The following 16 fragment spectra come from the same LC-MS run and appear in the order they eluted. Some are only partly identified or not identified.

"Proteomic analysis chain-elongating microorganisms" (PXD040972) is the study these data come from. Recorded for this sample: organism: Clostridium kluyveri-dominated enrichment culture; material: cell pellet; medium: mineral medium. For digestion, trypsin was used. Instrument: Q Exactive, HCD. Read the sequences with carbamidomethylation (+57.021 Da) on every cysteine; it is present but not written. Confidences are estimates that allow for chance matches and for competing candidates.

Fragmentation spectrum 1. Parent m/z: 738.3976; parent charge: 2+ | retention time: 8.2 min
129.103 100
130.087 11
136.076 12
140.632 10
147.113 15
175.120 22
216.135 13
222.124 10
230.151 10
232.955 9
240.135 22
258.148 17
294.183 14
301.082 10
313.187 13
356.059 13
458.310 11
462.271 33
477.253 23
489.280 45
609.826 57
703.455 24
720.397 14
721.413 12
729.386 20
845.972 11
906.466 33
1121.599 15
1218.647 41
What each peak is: none
Plausible peptides: no peptide assigned

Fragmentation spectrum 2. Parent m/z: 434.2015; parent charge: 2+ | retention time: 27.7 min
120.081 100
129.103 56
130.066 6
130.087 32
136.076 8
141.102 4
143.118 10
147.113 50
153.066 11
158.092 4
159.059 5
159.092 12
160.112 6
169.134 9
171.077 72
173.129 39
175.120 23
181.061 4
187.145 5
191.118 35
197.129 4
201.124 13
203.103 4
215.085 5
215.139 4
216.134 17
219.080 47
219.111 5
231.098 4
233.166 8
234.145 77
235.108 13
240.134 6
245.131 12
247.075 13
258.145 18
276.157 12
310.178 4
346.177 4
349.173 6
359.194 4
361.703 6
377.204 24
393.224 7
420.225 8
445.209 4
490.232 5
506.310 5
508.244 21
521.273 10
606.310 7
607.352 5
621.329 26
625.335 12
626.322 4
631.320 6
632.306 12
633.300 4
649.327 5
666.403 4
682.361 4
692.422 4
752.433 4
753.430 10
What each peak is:
147.113,y(1) +K
276.157,y(2) +E
377.204,y(3) +T
508.244,y(4) +M
621.329,y(5) +L
247.075,b(2) +DM
129.103,y(1)-H2O
130.087,y(1)-NH3
258.145,y(2)-H2O
359.194,y(3)-H2O
490.232,y(4)-H2O
219.080,a(2)
346.177,LMT internal
Plausible peptides:
#1 DMLMTEK (90%)
Formula: C35H62N8O13S2; Calculated monoisotopic mass: 866.3878 Da; Share of listed intensity explained: 32%

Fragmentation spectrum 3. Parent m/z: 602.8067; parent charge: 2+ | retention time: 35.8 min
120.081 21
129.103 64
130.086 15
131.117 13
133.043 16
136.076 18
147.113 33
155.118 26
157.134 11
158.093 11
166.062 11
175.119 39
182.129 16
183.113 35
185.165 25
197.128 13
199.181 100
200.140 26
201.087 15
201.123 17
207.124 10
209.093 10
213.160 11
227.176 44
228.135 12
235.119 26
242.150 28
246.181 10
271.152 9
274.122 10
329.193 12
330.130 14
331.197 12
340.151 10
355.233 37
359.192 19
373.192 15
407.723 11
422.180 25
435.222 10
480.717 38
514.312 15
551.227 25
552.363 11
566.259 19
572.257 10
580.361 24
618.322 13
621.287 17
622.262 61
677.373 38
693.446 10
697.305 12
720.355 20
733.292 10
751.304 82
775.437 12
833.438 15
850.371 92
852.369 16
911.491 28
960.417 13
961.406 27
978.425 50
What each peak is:
175.119,y(1) +R
422.180,y(3) +CS
551.227,y(4) +E
622.262,y(5) +A
751.304,y(6) +E
850.371,y(7) +V
978.425,y(8) +Q
227.176,b(2) +LL
355.233,b(3) +Q
158.093,y(1)-NH3
733.292,y(6)-H2O
960.417,y(8)-H2O
961.406,y(8)-NH3
480.717,y(8)-H2O 2+
199.181,a(2)
200.140,QV-CO internal
201.087,EA internal
228.135,QV internal
242.150,LQ internal
330.130,EAE internal
133.043,Imm-C(cam)
Plausible peptides:
#1 LLQVEAECSR (90%)
Formula: C49H85N15O18S; Calculated monoisotopic mass: 1203.5918 Da; Share of listed intensity explained: 50%

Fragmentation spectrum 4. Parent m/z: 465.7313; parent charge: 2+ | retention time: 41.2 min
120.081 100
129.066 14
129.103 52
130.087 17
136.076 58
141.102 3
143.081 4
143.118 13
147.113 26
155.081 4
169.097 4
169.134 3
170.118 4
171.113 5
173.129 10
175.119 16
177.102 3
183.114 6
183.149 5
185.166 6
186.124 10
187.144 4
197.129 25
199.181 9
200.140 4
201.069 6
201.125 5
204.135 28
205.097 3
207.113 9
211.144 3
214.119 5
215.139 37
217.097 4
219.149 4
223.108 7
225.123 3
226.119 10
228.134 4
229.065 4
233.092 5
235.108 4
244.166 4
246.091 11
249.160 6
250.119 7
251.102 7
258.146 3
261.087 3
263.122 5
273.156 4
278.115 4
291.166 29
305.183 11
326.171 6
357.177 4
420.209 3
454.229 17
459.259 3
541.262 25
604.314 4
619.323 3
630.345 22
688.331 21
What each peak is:
147.113,y(1) +K
204.135,y(2) +G
291.166,y(3) +S
454.229,y(4) +Y
541.262,y(5) +S
688.331,y(6) +F
129.103,y(1)-H2O
130.087,y(1)-NH3
186.124,y(2)-H2O
273.156,y(3)-H2O
225.123,b(2)-H2O
215.139,a(2)
207.113,FS-CO internal
217.097,FS-H2O internal
223.108,SY-CO internal
233.092,SY-H2O internal
235.108,FS internal
251.102,SY internal
120.081,Imm-F
136.076,Imm-Y
Plausible peptides:
#1 EIFSYSGK (98%)
Formula: C43H63N9O14; Calculated monoisotopic mass: 929.4494 Da; Share of listed intensity explained: 62%

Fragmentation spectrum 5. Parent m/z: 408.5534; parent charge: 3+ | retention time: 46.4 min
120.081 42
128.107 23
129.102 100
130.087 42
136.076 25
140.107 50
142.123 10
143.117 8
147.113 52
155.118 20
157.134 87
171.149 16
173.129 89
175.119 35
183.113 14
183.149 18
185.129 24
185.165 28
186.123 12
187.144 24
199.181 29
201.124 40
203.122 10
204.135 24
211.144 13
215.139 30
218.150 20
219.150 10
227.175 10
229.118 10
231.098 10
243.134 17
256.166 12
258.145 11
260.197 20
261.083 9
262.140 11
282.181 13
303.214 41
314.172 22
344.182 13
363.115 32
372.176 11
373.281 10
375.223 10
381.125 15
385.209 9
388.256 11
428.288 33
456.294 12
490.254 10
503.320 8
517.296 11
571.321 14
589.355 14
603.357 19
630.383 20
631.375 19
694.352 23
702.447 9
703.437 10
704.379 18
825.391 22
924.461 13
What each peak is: none
Plausible peptides: no reliable match

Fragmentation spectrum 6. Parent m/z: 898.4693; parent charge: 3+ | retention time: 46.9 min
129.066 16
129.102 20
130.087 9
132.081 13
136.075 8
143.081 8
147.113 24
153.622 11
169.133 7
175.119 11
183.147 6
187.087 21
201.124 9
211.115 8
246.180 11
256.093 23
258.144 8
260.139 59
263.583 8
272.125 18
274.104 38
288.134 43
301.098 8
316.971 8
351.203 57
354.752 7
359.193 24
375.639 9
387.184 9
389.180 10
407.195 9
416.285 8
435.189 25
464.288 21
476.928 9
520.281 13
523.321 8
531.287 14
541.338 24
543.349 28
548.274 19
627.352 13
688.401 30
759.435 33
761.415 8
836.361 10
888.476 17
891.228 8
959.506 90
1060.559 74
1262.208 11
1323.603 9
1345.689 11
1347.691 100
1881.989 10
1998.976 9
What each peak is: none
Plausible peptides: none found

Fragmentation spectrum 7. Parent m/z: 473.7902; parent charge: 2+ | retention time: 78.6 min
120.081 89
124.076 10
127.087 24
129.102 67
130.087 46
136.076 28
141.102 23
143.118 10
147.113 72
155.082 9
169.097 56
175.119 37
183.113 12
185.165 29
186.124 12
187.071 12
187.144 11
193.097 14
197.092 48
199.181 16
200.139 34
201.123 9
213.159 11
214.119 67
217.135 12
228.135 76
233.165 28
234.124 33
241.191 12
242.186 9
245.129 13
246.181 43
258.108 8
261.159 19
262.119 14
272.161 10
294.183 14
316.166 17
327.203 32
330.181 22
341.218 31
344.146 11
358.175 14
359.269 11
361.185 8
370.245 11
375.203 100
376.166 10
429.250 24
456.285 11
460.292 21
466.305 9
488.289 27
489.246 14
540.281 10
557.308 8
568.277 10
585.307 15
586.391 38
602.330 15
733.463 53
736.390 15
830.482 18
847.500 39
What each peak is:
147.113,y(1) +K
246.181,y(2) +V
359.269,y(3) +L
586.391,y(5) +IN
733.463,y(6) +F
847.500,y(7) +N
214.119,b(2) +VN
361.185,b(3) +F
129.102,y(1)-H2O
130.087,y(1)-NH3
456.285,y(4)-NH3
830.482,y(7)-NH3
197.092,b(2)-NH3
186.124,a(2)
327.203,NLV internal
341.218,INL internal
375.203,NFI internal
488.289,FINL internal
489.246,NFIN internal
120.081,Imm-F
Plausible peptides:
#1 VNFINLVK (90%)
Formula: C45H75N11O11; Calculated monoisotopic mass: 945.5648 Da; Share of listed intensity explained: 51%

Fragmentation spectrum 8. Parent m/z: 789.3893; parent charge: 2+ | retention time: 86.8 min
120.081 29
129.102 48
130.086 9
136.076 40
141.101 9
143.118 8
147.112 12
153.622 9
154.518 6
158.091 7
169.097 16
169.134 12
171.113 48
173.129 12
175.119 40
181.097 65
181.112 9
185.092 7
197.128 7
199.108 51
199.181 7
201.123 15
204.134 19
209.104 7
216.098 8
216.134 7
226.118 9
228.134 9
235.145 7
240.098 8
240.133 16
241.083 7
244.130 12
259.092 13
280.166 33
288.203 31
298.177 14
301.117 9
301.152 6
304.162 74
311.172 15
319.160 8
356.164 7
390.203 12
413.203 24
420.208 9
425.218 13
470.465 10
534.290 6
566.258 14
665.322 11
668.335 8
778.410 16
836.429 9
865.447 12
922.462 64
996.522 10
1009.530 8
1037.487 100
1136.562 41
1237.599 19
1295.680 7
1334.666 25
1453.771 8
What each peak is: none
Plausible peptides: no confident match

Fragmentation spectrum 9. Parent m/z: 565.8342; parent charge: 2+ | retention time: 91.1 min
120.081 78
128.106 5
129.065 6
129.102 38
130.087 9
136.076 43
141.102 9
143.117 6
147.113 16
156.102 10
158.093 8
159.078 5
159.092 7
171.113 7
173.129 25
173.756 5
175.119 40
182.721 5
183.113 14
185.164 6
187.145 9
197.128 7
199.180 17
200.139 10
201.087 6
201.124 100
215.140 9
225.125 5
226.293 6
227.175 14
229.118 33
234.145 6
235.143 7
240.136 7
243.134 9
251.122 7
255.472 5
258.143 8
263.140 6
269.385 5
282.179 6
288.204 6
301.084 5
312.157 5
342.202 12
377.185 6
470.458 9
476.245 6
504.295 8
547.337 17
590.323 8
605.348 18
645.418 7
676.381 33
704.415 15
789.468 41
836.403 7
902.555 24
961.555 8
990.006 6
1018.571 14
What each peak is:
175.119,y(1) +R
547.337,y(4) +MLK
676.381,y(5) +E
789.468,y(6) +L
902.555,y(7) +I
229.118,b(2) +DI
342.202,b(3) +I
158.093,y(1)-NH3
201.124,a(2)
Plausible peptides:
#1 DIILEMLKR (80%)
#2 none of these (20%)

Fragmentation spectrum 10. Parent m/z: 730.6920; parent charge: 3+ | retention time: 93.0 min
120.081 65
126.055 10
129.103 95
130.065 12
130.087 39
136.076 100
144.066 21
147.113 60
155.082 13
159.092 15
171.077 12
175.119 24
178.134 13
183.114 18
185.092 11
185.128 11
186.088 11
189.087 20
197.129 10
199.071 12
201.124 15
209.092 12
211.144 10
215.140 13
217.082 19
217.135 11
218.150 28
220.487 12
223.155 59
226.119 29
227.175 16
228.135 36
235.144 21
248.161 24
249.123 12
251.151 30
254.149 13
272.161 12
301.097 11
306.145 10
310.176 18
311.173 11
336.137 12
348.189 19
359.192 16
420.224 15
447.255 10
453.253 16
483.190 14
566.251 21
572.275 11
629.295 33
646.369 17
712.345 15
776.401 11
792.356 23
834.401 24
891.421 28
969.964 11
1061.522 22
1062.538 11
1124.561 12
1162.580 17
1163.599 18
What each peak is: none
Plausible peptides: not identified

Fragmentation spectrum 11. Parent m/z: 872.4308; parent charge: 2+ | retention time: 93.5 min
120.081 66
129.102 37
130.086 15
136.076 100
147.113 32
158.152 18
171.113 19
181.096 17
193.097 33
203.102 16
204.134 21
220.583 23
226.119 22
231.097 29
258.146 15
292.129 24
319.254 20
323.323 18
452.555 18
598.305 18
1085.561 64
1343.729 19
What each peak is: none
Plausible peptides: not identified

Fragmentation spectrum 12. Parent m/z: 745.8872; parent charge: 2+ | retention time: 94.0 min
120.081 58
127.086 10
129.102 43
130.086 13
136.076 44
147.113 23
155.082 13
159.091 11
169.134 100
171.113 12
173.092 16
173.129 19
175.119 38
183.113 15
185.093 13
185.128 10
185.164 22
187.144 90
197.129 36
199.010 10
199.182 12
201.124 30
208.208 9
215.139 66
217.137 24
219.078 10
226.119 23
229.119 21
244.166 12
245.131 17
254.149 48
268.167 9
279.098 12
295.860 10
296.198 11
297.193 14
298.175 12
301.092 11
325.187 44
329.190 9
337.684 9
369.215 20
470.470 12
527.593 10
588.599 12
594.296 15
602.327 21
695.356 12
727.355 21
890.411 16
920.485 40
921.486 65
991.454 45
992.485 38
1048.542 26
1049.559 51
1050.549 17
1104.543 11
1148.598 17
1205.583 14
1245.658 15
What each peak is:
175.119,y(1) +R
727.355,y(5)
890.411,y(6) +Y
991.454,y(7) +T
1104.543,y(8) +I
1205.583,y(9) +T
695.356,y(11) 2+ +LA
215.139,b(2) +TL
594.296,y(9)-H2O 2+
197.129,b(2)-H2O
268.167,b(3)-H2O
369.215,b(4)-H2O
187.144,a(2)
120.081,Imm-F
136.076,Imm-Y
Plausible peptides:
#1 TLATITYQNYFR (98%)
Formula: C69H103N17O20; Calculated monoisotopic mass: 1489.7565 Da; Share of listed intensity explained: 33%

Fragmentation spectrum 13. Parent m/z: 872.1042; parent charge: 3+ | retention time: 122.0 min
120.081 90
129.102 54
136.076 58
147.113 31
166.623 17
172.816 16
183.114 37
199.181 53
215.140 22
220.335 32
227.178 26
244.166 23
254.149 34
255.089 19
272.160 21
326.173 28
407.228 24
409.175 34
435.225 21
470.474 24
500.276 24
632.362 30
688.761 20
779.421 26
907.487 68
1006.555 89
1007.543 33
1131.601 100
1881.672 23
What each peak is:
147.113,y(1) +K
244.166,y(2) +P
632.362,y(6)
907.487,y(9) +GAF
1006.555,y(10) +V
272.160,b(3) +LSA
435.225,b(4) +Y
129.102,y(1)-H2O
183.114,b(2)-H2O
254.149,b(3)-H2O
407.228,a(4)
120.081,Imm-F
136.076,Imm-Y
Plausible peptides:
#1 LSAYPLFDEDTNEIVGAFSVTTPK (90%)
Formula: C119H180N26O40; Calculated monoisotopic mass: 2613.2850 Da; Share of listed intensity explained: 54%

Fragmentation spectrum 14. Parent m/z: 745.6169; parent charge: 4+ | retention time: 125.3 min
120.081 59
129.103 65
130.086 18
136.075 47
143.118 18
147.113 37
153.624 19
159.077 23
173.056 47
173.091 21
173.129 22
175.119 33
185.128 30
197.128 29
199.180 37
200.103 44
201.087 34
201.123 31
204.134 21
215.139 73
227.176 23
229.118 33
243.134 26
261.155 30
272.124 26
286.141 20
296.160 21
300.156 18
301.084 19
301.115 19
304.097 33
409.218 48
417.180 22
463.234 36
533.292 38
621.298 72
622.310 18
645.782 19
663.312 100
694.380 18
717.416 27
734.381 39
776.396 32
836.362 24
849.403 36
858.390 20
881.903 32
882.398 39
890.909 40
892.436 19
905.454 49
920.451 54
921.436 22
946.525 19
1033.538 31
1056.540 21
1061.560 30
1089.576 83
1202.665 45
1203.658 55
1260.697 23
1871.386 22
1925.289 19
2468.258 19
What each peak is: none
Plausible peptides: none found

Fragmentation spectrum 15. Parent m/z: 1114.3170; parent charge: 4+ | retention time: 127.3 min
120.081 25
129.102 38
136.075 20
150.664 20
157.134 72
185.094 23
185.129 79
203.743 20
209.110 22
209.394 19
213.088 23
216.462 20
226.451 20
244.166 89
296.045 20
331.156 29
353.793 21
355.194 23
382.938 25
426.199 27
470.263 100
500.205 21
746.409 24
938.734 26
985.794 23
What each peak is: none
Plausible peptides: unknown

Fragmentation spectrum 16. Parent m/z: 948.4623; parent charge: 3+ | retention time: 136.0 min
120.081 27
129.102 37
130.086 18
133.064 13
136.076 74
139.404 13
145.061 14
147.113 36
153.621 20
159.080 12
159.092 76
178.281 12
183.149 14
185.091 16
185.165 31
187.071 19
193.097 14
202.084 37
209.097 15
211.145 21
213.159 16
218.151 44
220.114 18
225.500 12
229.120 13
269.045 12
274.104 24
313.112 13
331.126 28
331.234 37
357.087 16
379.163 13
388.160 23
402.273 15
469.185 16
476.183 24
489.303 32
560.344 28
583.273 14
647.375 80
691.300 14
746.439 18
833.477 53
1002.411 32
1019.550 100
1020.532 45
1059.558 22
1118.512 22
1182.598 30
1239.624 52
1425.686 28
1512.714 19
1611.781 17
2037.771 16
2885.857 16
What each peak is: none
Plausible peptides: unknown